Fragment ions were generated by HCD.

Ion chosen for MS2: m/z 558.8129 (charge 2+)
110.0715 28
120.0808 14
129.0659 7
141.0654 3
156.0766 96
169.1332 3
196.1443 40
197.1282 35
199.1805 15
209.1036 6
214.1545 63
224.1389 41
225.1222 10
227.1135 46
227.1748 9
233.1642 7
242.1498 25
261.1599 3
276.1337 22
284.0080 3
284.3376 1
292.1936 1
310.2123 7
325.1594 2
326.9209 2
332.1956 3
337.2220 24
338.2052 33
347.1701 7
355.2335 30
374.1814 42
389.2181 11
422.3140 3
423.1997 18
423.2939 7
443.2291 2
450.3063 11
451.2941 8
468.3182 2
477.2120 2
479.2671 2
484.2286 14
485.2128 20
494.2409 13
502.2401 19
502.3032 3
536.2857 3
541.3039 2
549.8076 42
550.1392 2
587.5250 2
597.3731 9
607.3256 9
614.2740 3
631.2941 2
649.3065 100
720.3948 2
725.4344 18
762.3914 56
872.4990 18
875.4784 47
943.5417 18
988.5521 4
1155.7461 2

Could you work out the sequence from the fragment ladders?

The precursor at m/z 558.8129 with charge 2+ has a neutral mass of 1115.611 Da.

In the y series, reading runs from the C-terminus and begins at water plus a proton (19.018):
y1 156.0766: +137.0588 = H
y2 227.1135: +71.0369 = A
y3 374.1814: +147.0679 = F
y4 502.2401: +128.0587 = Q
y5 649.3065: +147.0664 = F
y6 762.3914: +113.0849 = L/I
y7 875.4784: +113.0870 = L/I
y8 988.5521: +113.0737 = L/I
MH+ minus the last y ion: 128.07 = Q

b series read N-terminus first; origin at a proton (1.007):
b2 242.1498: +241.1425 = perhaps L/I + Q (order unknown)
b3 355.2335: +113.0837 = L/I
b4 468.3182: +113.0847 = L/I

Match = QLLLFQFAH, mass (calc.) = 1115.613 Da. These steps cannot tell L from I.

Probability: 99%
Peak annotations: 110.0715 immonium H, 120.0808 immonium F, 156.0766 y1+, 199.1805 int(LL-CO), 209.1036 y2-H2O+, 214.1545 a2+, 224.1389 b2-H2O+, 225.1222 b2-NH3+, 227.1135 y2+, 227.1748 int(LL), 233.1642 int(LF-CO), 242.1498 b2+, 261.1599 int(LF), 276.1337 int(FQ), 325.1594 y5++, 337.2220 b3-H2O+, 338.2052 b3-NH3+, 347.1701 int(QFA), 355.2335 b3+, 374.1814 y3+, 389.2181 int(LFQ), 423.1997 int(FQF), 450.3063 b4-H2O+, 451.2941 b4-NH3+, 468.3182 b4+, 484.2286 y4-H2O+, 485.2128 y4-NH3+, 494.2409 int(FQFA), 502.2401 y4+, 502.3032 int(LLFQ), 536.2857 int(LFQF), 549.8076 prec-H2O++, 597.3731 b5-H2O+, 649.3065 y5+, 725.4344 b6-H2O+, 762.3914 y6+, 872.4990 b7-H2O+, 875.4784 y7+, 943.5417 b8-H2O+, 988.5521 y8+